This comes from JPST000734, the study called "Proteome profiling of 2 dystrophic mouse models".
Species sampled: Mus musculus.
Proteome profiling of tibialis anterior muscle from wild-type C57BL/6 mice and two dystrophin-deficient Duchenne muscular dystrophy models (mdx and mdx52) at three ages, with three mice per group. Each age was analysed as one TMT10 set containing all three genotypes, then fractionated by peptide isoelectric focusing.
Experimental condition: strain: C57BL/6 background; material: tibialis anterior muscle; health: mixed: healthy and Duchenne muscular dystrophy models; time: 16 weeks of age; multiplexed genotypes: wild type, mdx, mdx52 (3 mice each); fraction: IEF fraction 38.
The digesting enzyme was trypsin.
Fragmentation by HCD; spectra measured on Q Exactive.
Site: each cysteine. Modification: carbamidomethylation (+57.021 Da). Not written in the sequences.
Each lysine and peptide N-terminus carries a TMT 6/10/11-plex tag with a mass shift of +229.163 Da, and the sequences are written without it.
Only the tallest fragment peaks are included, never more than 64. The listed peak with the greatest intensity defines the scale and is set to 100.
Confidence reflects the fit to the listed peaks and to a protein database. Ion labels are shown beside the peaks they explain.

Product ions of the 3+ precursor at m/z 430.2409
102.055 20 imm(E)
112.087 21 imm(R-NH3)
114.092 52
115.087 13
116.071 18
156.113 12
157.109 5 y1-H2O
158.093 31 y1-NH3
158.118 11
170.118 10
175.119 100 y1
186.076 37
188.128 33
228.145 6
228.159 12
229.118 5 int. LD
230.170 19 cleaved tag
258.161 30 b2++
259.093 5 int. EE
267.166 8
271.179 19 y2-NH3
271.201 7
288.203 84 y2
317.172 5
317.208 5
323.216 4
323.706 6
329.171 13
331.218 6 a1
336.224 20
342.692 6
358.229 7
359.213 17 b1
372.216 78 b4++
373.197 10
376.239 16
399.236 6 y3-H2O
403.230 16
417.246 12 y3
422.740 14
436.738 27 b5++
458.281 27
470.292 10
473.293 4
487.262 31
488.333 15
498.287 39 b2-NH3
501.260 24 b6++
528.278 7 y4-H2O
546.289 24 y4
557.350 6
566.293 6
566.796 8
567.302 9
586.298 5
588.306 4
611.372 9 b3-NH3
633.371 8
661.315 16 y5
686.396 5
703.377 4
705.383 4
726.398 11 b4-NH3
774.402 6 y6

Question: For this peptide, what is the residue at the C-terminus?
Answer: The residue is arginine (R).

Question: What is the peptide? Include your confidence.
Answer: ERLDEELR [confident]

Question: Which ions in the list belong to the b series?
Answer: b1, b2, b4, b5 and b6.

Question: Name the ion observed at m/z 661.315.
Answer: At m/z 661.315 the ion is y5, which denotes the last 5 residues (DEELR), charge 1+.